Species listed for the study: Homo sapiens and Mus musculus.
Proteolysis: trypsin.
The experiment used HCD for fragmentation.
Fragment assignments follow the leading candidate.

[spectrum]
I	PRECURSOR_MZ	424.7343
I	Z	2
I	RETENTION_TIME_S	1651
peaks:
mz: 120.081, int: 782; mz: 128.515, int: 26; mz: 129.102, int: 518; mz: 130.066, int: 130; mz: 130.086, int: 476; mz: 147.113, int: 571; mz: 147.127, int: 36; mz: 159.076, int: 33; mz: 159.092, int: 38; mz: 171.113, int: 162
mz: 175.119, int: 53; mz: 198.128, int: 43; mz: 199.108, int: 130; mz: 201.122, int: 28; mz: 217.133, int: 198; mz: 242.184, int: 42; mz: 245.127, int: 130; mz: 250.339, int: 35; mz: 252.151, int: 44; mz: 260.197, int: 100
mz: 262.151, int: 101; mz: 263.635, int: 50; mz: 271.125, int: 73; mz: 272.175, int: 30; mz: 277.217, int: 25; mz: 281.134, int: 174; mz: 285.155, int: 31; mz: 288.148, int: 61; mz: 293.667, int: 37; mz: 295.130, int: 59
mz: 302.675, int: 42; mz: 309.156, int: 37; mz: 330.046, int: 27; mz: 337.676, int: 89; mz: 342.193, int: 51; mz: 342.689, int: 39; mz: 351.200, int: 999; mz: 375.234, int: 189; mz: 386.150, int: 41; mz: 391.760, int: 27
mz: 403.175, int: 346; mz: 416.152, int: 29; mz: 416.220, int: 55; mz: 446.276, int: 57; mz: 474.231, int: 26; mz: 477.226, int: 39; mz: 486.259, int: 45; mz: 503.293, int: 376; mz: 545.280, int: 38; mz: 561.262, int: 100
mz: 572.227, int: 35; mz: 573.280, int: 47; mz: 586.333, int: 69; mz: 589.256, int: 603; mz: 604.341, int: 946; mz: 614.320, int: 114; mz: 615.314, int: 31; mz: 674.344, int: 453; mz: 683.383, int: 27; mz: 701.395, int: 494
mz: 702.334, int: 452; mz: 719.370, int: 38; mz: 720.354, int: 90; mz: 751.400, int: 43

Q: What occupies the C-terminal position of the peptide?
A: Arginine, symbol R.

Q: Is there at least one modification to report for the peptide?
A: No, none.

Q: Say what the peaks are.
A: y1 at 175.119, y2 at 262.151, y3 at 375.234, y4 at 503.293, y4²⁺ at 252.151, y5 at 604.341, y5²⁺ at 302.675, y6 at 701.395, y6²⁺ at 351.200, b2 at 245.127, b4 at 474.231, b6 at 674.344, y5-H2O at 586.333, y5-H2O²⁺ at 293.667, y6-H2O at 683.383, y6-H2O²⁺ at 342.193, y6-NH3²⁺ at 342.689, a2 at 217.133, parent-NH3²⁺ at 416.220, internal PT-CO at 171.113, internal PT at 199.108, internal LS at 201.122, imm. F at 120.081

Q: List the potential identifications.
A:
1) FPTQLSR: 99%

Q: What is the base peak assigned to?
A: The peak at m/z 351.200 is y6²⁺: the last 6 residues (PTQLSR), charge 2+.

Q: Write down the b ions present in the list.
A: b2, b4 and b6.